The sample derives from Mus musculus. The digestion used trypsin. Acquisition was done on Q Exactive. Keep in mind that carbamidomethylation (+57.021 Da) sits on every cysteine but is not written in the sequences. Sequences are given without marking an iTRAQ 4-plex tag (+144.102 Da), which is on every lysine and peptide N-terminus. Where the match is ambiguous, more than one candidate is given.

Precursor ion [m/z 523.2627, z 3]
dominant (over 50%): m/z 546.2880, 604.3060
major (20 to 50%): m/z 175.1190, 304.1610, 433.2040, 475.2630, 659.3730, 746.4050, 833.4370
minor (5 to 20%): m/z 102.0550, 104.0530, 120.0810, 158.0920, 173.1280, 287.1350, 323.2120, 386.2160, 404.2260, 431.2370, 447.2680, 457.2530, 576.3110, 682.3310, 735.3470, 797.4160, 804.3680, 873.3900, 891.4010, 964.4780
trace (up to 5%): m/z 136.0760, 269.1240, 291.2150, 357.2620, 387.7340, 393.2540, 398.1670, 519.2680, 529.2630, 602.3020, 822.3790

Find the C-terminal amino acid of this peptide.
R = arginine.

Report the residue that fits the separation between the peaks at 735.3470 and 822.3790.
The residue mass of serine (S) is 87.0320, which matches the gap of 87.0320.

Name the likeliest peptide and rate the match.
TGTAEMSSILEER
Certainty: firm

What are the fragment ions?
604.3060: b5
546.2880: y4
475.2630: b4
304.1610: y2
833.4370: y7
746.4050: y6
433.2040: y3
659.3730: y5
175.1190: y1
735.3470: b6
104.0530: immonium M
891.4010: b8-H2O
576.3110: a5
386.2160: b3-H2O
404.2260: b3
804.3680: b7-H2O
457.2530: b4-H2O
964.4780: y8
102.0550: immonium E
158.0920: y1-NH3
447.2680: a4
287.1350: y2-NH3
822.3790: b7
529.2630: y4-NH3